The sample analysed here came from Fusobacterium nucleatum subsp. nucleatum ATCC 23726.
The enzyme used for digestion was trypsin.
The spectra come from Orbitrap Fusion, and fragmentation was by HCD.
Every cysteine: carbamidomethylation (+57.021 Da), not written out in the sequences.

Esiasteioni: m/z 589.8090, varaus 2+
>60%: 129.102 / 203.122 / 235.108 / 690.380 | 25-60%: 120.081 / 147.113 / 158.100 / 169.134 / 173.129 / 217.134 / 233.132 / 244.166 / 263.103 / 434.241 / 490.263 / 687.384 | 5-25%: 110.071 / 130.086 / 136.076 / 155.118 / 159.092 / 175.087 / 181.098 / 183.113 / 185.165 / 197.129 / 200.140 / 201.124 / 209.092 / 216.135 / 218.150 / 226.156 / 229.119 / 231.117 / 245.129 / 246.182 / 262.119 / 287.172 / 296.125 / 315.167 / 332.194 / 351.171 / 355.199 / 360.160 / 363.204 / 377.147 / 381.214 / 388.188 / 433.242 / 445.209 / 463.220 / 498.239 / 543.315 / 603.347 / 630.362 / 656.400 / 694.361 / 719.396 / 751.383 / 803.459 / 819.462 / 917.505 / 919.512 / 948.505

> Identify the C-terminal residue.
Lysine [K].

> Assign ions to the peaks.
129.10 (y(1)-H2O), 130.09 (y(1)-NH3), 136.08 (Y immonium), 147.11 (y(1)), 203.12 (a(2)), 226.16 (y(2)-H2O), 231.12 (b(2)), 244.17 (y(2)), 355.20 (y(3)-H2O), 360.16 (b(3)), 463.22 (internal EYLG), 543.32 (y(5)), 656.40 (y(6)), 819.46 (y(7)), 948.51 (y(8))

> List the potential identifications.
MVEYLGIEPK
Confidence: 0.99
Further peaks fit a co-eluting peptide: DFNISLGTNAK (2+), giving 218.15 (y(2)), 263.10 (b(2)), 332.19 (y(3)), 377.15 (b(3)), 433.24 (y(4)), 490.26 (y(5)), 603.35 (y(6)), 690.38 (y(7)), 803.46 (y(8)), 917.51 (y(9))